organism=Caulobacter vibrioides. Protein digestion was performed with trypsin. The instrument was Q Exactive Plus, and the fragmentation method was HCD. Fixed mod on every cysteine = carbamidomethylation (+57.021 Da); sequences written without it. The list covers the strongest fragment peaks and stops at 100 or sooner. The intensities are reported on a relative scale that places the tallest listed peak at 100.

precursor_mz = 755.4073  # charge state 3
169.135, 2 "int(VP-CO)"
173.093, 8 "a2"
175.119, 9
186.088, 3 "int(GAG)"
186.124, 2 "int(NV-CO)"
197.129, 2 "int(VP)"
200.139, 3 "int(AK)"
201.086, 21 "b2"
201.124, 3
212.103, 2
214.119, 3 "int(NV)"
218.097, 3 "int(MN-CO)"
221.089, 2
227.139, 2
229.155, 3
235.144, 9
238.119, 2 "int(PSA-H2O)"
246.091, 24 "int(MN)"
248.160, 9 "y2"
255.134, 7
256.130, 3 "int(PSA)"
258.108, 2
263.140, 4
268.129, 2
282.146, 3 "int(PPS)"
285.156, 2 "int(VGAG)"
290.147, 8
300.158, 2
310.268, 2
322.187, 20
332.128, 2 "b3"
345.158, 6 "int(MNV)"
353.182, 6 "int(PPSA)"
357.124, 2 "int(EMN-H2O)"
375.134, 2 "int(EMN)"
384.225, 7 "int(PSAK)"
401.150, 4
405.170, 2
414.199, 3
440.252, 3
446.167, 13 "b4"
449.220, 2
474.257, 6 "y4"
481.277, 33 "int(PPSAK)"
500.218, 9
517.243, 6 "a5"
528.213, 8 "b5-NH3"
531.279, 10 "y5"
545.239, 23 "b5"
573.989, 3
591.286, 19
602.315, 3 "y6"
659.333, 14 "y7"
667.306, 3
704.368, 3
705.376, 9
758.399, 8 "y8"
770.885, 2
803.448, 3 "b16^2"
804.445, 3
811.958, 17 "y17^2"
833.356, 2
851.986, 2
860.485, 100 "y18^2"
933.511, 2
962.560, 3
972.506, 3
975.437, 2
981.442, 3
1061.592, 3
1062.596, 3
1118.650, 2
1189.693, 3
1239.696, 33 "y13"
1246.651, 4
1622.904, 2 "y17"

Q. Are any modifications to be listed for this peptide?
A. Negative.

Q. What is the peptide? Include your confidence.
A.
1) AEMNVPPSAKPGLTIVGAGPETK: firm, 99%

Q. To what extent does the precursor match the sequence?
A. +5.2 ppm, based on a calculated m/z of 755.4033.

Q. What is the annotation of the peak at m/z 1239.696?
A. The ion y13 gives the peak at m/z 1239.696; it corresponds to the last 13 residues (PGLTIVGAGPETK), charge 1+.

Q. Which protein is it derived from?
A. Valine--tRNA ligase (valS, Q9A8N3), residues 768 to 790.

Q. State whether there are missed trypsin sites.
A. No, none.